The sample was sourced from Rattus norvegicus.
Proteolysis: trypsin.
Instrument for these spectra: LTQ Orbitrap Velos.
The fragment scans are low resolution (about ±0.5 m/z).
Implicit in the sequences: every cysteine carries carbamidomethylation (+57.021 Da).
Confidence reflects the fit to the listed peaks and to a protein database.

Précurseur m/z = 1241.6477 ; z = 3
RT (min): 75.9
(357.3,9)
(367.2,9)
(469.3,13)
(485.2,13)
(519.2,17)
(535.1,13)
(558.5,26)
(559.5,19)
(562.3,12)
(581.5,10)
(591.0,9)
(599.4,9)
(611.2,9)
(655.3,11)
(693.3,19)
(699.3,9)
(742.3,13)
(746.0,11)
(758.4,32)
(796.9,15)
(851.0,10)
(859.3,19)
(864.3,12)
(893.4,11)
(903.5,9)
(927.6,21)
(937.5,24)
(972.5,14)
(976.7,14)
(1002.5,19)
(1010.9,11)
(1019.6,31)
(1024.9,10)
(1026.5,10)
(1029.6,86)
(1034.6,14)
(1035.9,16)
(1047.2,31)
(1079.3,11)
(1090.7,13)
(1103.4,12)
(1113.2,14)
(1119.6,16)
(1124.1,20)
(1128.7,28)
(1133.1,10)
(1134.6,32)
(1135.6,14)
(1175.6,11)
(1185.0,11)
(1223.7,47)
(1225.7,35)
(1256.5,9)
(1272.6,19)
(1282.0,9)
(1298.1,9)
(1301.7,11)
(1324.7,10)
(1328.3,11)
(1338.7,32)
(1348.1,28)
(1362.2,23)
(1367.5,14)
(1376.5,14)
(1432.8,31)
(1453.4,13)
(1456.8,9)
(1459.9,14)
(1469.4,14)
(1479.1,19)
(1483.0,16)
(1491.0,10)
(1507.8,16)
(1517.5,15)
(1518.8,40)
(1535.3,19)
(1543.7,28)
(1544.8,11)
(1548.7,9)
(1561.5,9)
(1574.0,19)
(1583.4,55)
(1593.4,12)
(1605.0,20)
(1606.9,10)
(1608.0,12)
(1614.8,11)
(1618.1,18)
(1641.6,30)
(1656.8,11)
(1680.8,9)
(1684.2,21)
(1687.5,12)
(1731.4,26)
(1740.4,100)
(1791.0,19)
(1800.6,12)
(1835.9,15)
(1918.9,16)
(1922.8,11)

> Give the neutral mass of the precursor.
3721.921 Da, i.e. (m/z − 1.00728) × 3.

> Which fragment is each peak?
357.3 y3; 558.5 y5; 758.4 y7; 859.3 y8; 927.6 b9; 972.5 y9; 1029.6 y10; 1090.7 b19++; 1113.2 y30+++; 1128.7 y11; 1272.6 b12; 1298.1 b23++; 1338.7 b24-H2O++ or y13-NH3; 1348.1 b24++ or y24++; 1376.5 b25++; 1432.8 b26++; 1456.8 y14; 1543.7 y15; 1544.8 y15 isotope; 1548.7 b14 or y28++; 1583.4 b29++; 1605.0 y29++; 1618.1 b30-H2O++; 1684.2 b31++; 1740.4 b32++; 1791.0 b16

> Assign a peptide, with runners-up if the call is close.
SIEGKIEGLTDEFEELEFLSTINVGLTSISNLPK, 0.99